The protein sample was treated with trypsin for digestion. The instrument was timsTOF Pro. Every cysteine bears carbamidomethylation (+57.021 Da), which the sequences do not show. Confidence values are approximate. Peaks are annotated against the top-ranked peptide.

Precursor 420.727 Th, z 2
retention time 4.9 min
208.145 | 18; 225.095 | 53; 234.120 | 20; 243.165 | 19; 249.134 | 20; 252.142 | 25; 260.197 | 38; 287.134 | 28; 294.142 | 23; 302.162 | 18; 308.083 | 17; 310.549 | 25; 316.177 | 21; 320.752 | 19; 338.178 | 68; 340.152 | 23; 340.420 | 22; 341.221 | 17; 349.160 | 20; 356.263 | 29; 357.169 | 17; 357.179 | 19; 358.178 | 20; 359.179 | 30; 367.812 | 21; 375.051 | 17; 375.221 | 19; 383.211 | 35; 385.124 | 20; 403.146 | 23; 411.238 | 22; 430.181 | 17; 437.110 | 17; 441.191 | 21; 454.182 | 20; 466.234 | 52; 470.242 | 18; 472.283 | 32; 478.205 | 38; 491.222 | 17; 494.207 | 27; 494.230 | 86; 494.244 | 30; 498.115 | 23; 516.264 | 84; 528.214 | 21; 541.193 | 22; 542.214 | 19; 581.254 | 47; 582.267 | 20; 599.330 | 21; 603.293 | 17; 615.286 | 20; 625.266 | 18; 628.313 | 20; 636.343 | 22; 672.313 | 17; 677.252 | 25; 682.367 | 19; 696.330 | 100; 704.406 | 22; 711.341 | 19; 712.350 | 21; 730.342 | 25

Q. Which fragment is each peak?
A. y2 (260.197); y3 (375.221); y4²⁺ (252.142); b2 (225.095); b3 (338.178); b4 (466.234); b5 (581.254); y2-NH3 (243.165); y5-NH3 (599.330)

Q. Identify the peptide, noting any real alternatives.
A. SHLQDLK
Certainty: 85%

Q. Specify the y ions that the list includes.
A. y2, y3 and y4.

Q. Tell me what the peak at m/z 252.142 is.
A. That's y4²⁺ at m/z 252.142, in other words the last 4 residues (QDLK), charge 2+.

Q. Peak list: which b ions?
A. b2, b3, b4 and b5.

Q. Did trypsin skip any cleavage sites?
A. No.